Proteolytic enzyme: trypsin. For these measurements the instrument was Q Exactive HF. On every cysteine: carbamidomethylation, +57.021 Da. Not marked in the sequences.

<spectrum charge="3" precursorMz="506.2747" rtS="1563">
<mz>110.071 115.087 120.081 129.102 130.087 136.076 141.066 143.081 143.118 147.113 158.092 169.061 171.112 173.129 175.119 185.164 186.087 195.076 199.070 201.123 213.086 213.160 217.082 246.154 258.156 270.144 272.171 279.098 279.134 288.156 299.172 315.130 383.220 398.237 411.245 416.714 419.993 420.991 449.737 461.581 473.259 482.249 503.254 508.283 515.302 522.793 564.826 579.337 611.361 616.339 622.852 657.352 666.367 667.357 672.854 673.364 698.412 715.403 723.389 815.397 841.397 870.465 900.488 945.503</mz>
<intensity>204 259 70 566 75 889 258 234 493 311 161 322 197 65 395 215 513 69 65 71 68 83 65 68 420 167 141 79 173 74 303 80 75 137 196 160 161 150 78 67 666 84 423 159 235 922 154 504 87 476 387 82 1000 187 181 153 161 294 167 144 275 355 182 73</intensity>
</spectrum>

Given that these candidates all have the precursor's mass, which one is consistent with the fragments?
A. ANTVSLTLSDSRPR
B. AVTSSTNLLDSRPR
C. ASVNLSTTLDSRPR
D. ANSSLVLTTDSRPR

D; ANSSLVLTTDSRPR.

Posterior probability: 99%
Peak identities: a2+ = 158.092, b2-NH3+ = 169.061, internal SL-CO = 173.129, y1+ = 175.119, internal LV-CO = 185.164, b2+ = 186.087, internal TD-H2O = 199.070, internal SL = 201.123, internal LV = 213.160, internal TD = 217.082, y4++ = 258.156, internal SSL-H2O = 270.144, y2+ = 272.171, internal SSL = 288.156, y3-NH3+ = 411.245, y7++ = 416.714, y8++ = 473.259, y4+ = 515.302, y9++ = 522.793, y10++ = 579.337, y11++ = 622.852, y12++ = 666.367, y13++ = 723.389, y7-NH3+ = 815.397, y8+ = 945.503